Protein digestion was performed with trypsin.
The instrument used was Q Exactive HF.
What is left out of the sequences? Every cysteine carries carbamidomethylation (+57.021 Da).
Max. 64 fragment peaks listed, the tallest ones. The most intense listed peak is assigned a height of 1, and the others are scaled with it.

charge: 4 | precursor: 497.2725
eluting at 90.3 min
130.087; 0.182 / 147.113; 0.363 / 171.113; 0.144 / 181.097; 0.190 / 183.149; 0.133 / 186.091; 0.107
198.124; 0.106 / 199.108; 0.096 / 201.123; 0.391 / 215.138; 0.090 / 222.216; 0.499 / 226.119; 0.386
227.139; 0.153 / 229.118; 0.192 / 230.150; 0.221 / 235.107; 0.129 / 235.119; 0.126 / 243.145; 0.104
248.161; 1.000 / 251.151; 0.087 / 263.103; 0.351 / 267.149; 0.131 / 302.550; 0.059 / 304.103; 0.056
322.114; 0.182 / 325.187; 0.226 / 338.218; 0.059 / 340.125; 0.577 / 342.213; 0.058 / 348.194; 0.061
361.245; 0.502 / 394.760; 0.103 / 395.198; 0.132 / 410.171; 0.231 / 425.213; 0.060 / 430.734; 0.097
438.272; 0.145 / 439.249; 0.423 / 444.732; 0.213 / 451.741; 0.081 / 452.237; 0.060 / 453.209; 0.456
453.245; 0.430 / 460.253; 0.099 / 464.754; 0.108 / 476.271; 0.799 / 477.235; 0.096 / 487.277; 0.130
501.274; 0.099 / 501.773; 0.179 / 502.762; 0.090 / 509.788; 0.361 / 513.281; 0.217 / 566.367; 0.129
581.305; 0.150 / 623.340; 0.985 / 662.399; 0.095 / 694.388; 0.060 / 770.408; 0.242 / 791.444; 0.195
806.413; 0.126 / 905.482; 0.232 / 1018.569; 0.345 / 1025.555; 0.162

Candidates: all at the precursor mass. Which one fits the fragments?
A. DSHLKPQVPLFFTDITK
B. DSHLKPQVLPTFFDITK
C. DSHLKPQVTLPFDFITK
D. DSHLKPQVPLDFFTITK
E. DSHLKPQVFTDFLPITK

B, peptide DSHLKPQVLPTFFDITK. Matched b and y ions stand at 11 for A, 14 for B, 11 for C, 10 for D and 9 for E.

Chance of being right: 99%
Explained peaks: y1-NH3 130.087, y1 147.113, PT-CO internal 171.113, PT-H2O internal 181.097, PQ-CO internal 198.124, PT internal 199.108, DI-CO internal 201.123, IT internal 215.138, PQ internal 226.119, DI internal 229.118, y2-H2O 230.150, FD-CO internal 235.107, y2 248.161, HL internal 251.151, FD internal 263.103, b3-H2O 322.114, PQV internal 325.187, b3 340.125, y3 361.245, b7-NH3(2+) 395.198, FFD internal 410.171, a4 425.213, PQVL internal 438.272, b8-NH3(2+) 444.732, b4 453.209, b8(2+) 453.245, y4 476.271, FDIT internal 477.235, b9-NH3(2+) 501.274, b9(2+) 509.788, b5 581.305, y5 623.340, y12-H2O(2+) 694.388, y6 770.408, b7 806.413, b8 905.482, b9 1018.569